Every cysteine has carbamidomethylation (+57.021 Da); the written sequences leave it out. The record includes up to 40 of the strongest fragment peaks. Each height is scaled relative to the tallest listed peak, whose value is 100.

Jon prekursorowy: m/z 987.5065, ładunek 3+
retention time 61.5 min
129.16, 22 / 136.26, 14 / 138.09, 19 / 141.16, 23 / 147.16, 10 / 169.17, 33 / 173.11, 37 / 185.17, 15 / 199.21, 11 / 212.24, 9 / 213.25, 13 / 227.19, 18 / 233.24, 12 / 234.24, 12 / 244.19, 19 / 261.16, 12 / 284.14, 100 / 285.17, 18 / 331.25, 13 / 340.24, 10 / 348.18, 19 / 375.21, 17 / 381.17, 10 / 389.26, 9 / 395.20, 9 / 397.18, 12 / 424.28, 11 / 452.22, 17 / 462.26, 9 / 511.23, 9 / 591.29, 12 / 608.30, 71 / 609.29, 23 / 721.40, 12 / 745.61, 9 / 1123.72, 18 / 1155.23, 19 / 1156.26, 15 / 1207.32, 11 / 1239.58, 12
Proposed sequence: SIPADPAPELGLDTSRPIM(+15.99)YVLPYNSK [probable, 90%]
Intensity explained: 37%; Backbone bonds with an ion: 7 of 26; Source protein: Glycerol-3-phosphate acyltransferase (plsB, P58130); Position in protein: 24-50; Protein's organism: Escherichia coli; Neutral mass: 2959.498 Da
Identified fragments:
y5: 608.30
a2: 173.11
y5 isotope: 609.29
y1-H2O: 129.16
y3: 348.18
y20²⁺: 1155.23
immonium Y: 136.26
y3-NH3: 331.25
y5-NH3: 591.29
y22²⁺: 1239.58
y6: 721.40
y1: 147.16
y4: 511.23

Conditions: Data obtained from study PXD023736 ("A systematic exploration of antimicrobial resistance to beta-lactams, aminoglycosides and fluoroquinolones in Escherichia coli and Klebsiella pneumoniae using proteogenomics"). The sample under study is from Escherichia coli. Recorded for this sample: material: cell pellet; medium: Mueller-Hinton II broth; time: overnight culture. Protein digestion was performed with trypsin. Spectra from Orbitrap Fusion Lumos, fragmentation method HCD. Fragment tolerance: 0.5 m/z.